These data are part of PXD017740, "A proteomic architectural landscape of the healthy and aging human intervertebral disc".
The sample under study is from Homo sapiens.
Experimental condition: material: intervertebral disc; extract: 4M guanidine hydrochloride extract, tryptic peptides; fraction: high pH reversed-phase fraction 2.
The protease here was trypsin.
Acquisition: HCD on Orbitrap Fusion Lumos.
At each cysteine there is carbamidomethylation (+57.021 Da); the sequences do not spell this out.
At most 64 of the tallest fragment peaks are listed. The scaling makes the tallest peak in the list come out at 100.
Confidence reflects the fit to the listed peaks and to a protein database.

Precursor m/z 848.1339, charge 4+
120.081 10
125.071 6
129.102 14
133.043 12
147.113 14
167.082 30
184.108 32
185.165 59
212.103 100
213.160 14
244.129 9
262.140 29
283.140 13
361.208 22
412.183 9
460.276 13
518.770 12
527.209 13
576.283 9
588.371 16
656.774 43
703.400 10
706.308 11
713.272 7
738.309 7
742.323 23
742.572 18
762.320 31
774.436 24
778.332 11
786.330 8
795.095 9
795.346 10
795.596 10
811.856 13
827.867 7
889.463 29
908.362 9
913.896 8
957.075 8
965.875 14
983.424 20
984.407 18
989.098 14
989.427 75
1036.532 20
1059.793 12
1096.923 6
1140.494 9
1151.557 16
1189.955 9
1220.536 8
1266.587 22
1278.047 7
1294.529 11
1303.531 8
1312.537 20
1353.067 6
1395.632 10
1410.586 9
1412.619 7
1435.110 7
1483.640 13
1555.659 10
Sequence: LVPNPGQEDADRDGVGDVCQ[Deamidated]DDFDADKVVDK
Estimated confidence: very strong
Also possible: nothing close
Formula: C140H217N39O57S; Calculated mass: 3388.5001 Da; Precursor error: +1.9 ppm; Share of listed intensity explained: 69%; Source protein: Cartilage oligomeric matrix protein (COMP, P49747); Location: 486-516; Species: Homo sapiens; Neutral mass: 3388.506 Da
Fragment annotation: immonium F at 120.081, y1-H2O at 129.102, immonium C(cam) at 133.043, y1 at 147.113, internal PN-CO at 184.108, a2 at 185.165, internal PN at 212.103, b2 at 213.160, y2-H2O at 244.129, y2 at 262.140, internal PGQ at 283.140, y3 at 361.208, internal PGQE at 412.183, y4 at 460.276, y9++ at 518.770, internal PGQED at 527.209, y10++ at 576.283, y5 at 588.371, y6 at 703.400, y7 at 774.436, y13++ at 778.332, y29++++ at 795.095, y29++++ iso1 at 795.346, y29++++ iso2 at 795.596, y14++ at 827.867, y8 at 889.463, y16++ at 913.896, y26+++ at 957.075, y18-NH3++ at 983.424, y27+++ at 989.427, y9 at 1036.532, y29+++ at 1059.793, y10 at 1151.557, y22++ at 1220.536, y11 at 1266.587, y23++ at 1278.047, y12 at 1395.632, y26++ at 1435.110, y27++ at 1483.640, y13 at 1555.659